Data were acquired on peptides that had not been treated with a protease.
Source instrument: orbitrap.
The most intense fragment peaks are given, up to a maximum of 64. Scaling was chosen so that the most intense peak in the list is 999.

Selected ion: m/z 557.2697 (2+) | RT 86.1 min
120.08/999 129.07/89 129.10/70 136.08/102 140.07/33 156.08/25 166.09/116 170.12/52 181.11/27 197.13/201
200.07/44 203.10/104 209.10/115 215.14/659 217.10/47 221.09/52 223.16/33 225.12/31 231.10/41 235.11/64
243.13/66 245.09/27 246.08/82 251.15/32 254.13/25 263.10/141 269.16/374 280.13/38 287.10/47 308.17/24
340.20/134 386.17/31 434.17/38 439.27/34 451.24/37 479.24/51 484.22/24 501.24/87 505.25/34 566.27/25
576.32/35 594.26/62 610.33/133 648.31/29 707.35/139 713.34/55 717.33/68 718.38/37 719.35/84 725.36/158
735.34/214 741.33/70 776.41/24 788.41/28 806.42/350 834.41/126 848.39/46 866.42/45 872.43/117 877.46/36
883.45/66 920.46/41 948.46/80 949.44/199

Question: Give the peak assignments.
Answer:
166.09: y1
280.13: y2
883.45: y7
231.10: b2
501.24: b4
648.31: b5
735.34: b6
834.41: b7
948.46: b8
263.10: y2-NH3
866.42: y7-NH3
484.22: b4-NH3
717.33: b6-H2O
203.10: a2
707.35: a6
806.42: a7
920.46: a8
120.08: F immonium

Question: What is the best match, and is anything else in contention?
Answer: TENRFSVNF
Probability correct: 99%
Other contenders: none

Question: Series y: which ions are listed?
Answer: y1, y2 and y7.